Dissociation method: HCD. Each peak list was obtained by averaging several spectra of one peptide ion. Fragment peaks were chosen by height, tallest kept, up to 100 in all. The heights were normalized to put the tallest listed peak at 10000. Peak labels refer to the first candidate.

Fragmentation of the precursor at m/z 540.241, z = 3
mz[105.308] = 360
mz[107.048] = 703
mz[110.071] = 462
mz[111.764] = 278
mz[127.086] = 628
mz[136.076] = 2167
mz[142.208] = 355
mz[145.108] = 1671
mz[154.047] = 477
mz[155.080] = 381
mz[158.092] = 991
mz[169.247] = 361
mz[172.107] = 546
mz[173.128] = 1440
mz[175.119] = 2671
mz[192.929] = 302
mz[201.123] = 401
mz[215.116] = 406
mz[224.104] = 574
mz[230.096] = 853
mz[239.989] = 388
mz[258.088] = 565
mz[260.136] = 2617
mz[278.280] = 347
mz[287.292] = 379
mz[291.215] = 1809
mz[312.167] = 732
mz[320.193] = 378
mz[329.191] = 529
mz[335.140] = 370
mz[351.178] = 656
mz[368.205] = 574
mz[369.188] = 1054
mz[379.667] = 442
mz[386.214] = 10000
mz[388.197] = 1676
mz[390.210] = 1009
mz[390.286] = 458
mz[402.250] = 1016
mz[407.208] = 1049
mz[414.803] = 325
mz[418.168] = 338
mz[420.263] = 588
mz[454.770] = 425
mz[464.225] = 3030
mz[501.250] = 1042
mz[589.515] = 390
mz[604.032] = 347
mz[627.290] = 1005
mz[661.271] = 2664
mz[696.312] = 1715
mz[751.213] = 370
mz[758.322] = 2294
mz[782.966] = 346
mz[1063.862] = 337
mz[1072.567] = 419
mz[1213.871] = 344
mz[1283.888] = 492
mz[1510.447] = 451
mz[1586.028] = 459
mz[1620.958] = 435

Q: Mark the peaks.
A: 386.21 y4+, 464.23 b3+, 175.12 y1+, 661.27 y6+, 260.14 b1+, 758.32 y7+, 136.08 imm Y, 696.31 b5-H2O+, 145.11 tag ion, 369.19 y4-NH3+, 407.21 b2+, 627.29 b4+, 158.09 y1-NH3+, 230.10 int(PC[+57.0215]-CO), 312.17 y3-NH3+, 127.09 int(GP-CO), 368.21 y4-H2O+, 258.09 int(PC[+57.0215]), 329.19 y3+, 379.67 y7++, 215.12 y2-NH3+, 155.08 int(GP)

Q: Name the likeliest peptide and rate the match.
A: [+144.1021]-DFGYSFPC[+57.0215]DGPGR
Conf.: very high